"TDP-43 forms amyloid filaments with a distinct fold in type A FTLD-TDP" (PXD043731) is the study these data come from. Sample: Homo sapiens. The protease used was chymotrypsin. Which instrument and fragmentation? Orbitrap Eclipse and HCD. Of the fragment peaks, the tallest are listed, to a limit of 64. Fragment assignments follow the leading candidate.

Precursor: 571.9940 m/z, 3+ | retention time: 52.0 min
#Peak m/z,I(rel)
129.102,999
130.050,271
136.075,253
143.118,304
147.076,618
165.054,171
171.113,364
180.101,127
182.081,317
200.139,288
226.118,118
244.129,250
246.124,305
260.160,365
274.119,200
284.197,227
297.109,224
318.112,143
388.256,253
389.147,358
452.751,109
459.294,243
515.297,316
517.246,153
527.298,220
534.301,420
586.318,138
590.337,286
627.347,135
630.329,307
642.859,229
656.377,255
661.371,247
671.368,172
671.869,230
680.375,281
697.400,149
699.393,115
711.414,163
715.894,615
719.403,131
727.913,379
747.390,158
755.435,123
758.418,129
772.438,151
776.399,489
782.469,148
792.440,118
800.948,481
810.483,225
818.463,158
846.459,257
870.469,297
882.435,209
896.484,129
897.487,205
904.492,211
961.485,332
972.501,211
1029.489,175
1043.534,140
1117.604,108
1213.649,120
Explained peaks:
y1 147.076
y13^2 715.894
y7 776.399
y15^2 800.948
y15^3 534.301
b14^2 727.913
y2 260.160
b2 171.113
internal-DAMA 389.147
a2 143.118
internal-AK 200.139
y5 590.337
y12^2 680.375
y1-NH3 130.050
y3 388.256
internal-KD 244.129
y6 661.371
y4 459.294
y12-NH3^2 671.869
b3 284.197
b8 810.483
y8 904.492
y12-H2O^2 671.368
b7 711.414
y14^2 772.438
internal-DAM 318.112
b14-NH3^2 719.403
y15-NH3^2 792.440
y8^2 452.751
y10 1117.604
Possible peptides:
- LGLANKNVKDAMAKIQ: 0.99
Calculated monoisotopic mass: 1712.9607 Da | Precursor mass error: -0.3 ppm | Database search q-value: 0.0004 | From protein: Reticulon-4 (RTN4, Q9NQC3) | Protein positions: 1166-1181 | Protein's organism: Homo sapiens | Neutral mass: 1712.960 Da | Cleavage: one end was not made by the enzyme